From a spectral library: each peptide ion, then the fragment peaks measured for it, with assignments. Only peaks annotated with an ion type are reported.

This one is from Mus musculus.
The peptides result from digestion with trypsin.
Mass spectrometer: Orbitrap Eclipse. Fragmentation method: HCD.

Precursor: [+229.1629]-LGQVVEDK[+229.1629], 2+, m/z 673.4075
186.087 5 int. GQ
230.170 100 tag ion
285.156 4 int. GQV
315.259 18 a1
343.254 20 b1
359.249 1 y1-NH3
372.281 2 a2
376.276 43 y1
400.276 14 b2
491.303 11 y2
500.340 14 a3
528.334 38 b3
599.408 12 a4
602.335 2 y3-H2O
620.345 14 y3
627.403 22 b4
664.403 1 precursor-H2O 2+
664.896 1 precursor-NH3 2+
698.476 4 a5
719.414 15 y4
726.471 12 b5
818.482 9 y5
827.519 3 a6
855.514 8 b6
929.514 1 y6-NH3
946.540 2 y6
970.541 16 b7
1003.562 15 y7
Confidence: 99%

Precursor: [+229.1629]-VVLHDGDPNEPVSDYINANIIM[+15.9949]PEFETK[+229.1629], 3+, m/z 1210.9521
110.071 17 H immonium
120.081 4 F immonium
136.076 15 Y immonium
169.133 17 int. PV-CO
186.087 11 int. NA
197.128 11 int. PV
199.107 5 int. EP-CO
200.139 5 int. IN-CO
212.103 12 int. PN
227.102 13 int. EP
228.134 8 int. IN
230.170 100 tag ion
251.150 4 int. LH
253.093 5 int. HD
266.150 3 int. PVS-H2O
284.160 6 int. PVS
299.171 4 int. INA
300.130 5 int. NAN
301.243 16 a1
329.238 41 b1
341.145 18 int. PNE
366.129 8 int. SDY
366.177 6 int. LHD
374.171 4 int. PEF
376.275 47 y1
397.242 7 b5 2+
399.187 19 int. PVSD
400.312 6 a2
413.214 4 int. INAN
425.141 11 int. HDGD
425.753 4 b6 2+
428.307 49 b2
438.198 6 int. PNEP
474.262 4 b7-H2O 2+
477.323 33 y2
483.266 49 b7 2+
513.396 7 a3
541.391 47 b3
562.250 5 int. PVSDY
588.354 5 y3-H2O
588.814 15 b9 2+
606.366 14 y3
644.823 7 b10-NH3 2+
650.454 8 a4
653.335 19 b10 2+
678.449 15 b4
701.861 6 b11 2+
751.394 4 b12 2+
753.434 18 y4
793.476 28 b5
843.917 7 b14-NH3 2+
850.497 9 b6
852.424 6 b14 2+
864.468 4 y5-H2O
882.475 5 y5
947.511 4 b7-H2O
961.518 4 y6-H2O
965.525 79 b7
979.528 52 y6
1062.567 19 y7-CH4SO
1175.649 12 y8-CH4SO
1176.630 10 b9
1277.668 8 a10
1305.661 16 b10
Confidence: 99%

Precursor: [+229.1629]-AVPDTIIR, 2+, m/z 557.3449
112.087 3 R-NH3 immonium
158.092 9 y1-NH3
175.119 42 y1
230.170 100 tag ion
271.176 11 y2-NH3
273.212 17 a1
288.203 5 y2
296.124 6 int. PDT-H2O
301.207 35 b1
314.135 12 int. PDT
372.281 11 a2
400.276 38 b2
401.287 2 y3
427.218 7 int. PDTI
502.334 37 y4
540.302 2 int. PDTII
612.355 32 b4
685.408 2 a5
695.392 6 b5-H2O
697.387 5 y6-NH3
713.403 25 b5
798.491 4 a6
808.476 2 b6-H2O
813.482 5 y7
826.486 8 b6
Confidence: 99%

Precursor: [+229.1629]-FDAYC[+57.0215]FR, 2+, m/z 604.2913
112.087 5 R-NH3 immonium
120.081 45 F immonium
133.043 27 C(cam) immonium
136.076 37 Y immonium
158.092 18 y1-NH3
175.119 45 y1
207.113 4 int. AY-CO
230.170 100 tag ion
235.108 4 int. AY
280.111 25 int. C[+57.0215]F-CO
305.161 21 y2-NH3
308.106 10 int. C[+57.0215]F
322.187 13 y2
324.101 8 int. YC[+57.0215]
349.243 14 a1
350.135 5 int. DAY
377.238 19 b1
395.138 9 int. AYC[+57.0215]
465.191 23 y3-NH3
482.218 8 y3
492.265 87 b2
510.165 3 int. DAYC[+57.0215]
535.307 12 a3
563.302 80 b3
628.255 6 y4-NH3
645.281 8 y4
698.370 25 a4
699.291 4 y5-NH3
716.318 94 y5
726.365 51 b4
814.318 6 y6-NH3
831.344 21 y6
858.401 22 a5
886.395 16 b5
Confidence: 99%